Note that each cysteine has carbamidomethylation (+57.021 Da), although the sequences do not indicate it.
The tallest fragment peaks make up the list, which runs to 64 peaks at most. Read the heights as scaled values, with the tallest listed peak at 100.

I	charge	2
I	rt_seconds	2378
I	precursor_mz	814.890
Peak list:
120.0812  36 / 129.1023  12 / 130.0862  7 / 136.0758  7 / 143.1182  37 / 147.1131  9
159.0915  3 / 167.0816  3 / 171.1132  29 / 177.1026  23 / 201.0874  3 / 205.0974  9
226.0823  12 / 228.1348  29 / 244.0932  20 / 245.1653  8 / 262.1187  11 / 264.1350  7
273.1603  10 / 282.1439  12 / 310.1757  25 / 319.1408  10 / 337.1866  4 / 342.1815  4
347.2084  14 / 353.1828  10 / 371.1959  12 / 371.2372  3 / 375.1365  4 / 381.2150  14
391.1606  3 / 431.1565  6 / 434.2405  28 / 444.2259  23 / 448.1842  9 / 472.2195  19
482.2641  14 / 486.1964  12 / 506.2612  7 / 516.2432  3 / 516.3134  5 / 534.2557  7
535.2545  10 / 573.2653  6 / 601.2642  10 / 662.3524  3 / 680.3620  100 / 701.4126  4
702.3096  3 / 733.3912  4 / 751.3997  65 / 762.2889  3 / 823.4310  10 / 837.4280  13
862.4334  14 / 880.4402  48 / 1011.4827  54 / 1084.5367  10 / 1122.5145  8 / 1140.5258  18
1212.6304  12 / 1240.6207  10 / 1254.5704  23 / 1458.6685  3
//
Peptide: AVGFNEMEAPTTAYK
Conf.: probable
Monoisotopic mass: 1627.7552 Da | Backbone bonds with an ion: 12 of 14 | Source protein: Hematopoietic lineage cell-specific protein (HCLS1, P14317) | Protein's organism: Homo sapiens | Neutral mass: 1627.765 Da | Order not shown by the fragments: A1-V2, P10-T11
Labelled peaks: 120.0812 -> imm(F), 129.1023 -> y1-H2O, 130.0862 -> y1-NH3, 136.0758 -> imm(Y), 143.1182 -> a2, 147.1131 -> y1, 171.1132 -> b2, 177.1026 -> internal GF-CO, 201.0874 -> internal EA, 205.0974 -> internal GF, 226.0823 -> internal NE-H2O, 228.1348 -> b3, 244.0932 -> internal NE, 262.1187 -> internal FN, 310.1757 -> y2, 319.1408 -> internal GFN, 371.1959 -> internal APTT, 375.1365 -> internal NEM, 381.2150 -> y3, 391.1606 -> internal FNE, 448.1842 -> internal GFNE, 472.2195 -> b5-NH3, 482.2641 -> y4, 534.2557 -> internal PTTAY, 601.2642 -> b6-NH3, 662.3524 -> y6-H2O, 680.3620 -> y6, 733.3912 -> y7-H2O, 751.3997 -> y7, 862.4334 -> y8-H2O, 880.4402 -> y8, 1011.4827 -> y9, 1122.5145 -> y10-H2O, 1140.5258 -> y10, 1254.5704 -> y11, 1458.6685 -> y13

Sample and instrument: The sample was taken from Homo sapiens. The technique used to fragment the peptides was HCD.